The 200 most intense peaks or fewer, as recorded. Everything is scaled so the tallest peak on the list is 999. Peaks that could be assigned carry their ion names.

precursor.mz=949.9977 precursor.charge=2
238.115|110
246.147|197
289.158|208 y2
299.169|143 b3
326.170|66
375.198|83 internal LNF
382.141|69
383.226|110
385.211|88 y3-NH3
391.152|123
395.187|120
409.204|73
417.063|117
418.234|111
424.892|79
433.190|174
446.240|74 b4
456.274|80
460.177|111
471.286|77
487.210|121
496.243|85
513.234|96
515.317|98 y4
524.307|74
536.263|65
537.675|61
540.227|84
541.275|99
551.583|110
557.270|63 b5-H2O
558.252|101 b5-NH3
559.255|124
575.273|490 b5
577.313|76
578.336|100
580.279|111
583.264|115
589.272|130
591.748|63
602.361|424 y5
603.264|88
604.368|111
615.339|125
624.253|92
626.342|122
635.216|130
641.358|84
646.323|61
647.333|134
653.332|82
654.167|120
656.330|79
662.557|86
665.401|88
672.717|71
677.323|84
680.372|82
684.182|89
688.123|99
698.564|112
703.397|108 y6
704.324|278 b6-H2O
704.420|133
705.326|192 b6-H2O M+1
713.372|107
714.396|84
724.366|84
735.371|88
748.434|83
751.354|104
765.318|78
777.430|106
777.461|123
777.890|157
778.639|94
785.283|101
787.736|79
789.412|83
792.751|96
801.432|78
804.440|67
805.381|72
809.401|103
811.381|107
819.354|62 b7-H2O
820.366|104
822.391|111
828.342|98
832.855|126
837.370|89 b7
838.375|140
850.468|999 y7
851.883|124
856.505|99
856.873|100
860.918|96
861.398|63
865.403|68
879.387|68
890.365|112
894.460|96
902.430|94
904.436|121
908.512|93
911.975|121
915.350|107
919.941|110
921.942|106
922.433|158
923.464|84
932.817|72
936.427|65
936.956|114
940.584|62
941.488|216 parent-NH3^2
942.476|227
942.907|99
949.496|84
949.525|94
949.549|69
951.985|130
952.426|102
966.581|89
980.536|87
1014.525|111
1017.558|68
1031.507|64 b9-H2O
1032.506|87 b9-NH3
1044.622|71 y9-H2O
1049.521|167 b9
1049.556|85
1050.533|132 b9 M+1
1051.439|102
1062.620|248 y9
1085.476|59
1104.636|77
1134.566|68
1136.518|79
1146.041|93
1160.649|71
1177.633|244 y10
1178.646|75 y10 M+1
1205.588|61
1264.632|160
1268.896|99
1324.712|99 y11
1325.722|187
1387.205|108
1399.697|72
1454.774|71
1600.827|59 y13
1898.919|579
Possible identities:
#1 ALNFEFDLVFTSILNR (fairly confident)
Molecular formula: C89H135N21O25
Mass error: -6.8 ppm
Cleavages seen: 10 of 15
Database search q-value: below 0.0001
Measured neutral mass: 1897.981 Da
Order not shown by the fragments: A1-N3, L8-V9, N15-R16

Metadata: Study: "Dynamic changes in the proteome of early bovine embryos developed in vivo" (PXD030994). The sample was prepared from Bos taurus. Sample conditions: strain: Holstein (donor dams); material: pooled embryos; setting: developed in vivo; time: 8-12 cell stage. Proteolysis: trypsin. The instrument used was timsTOF Pro.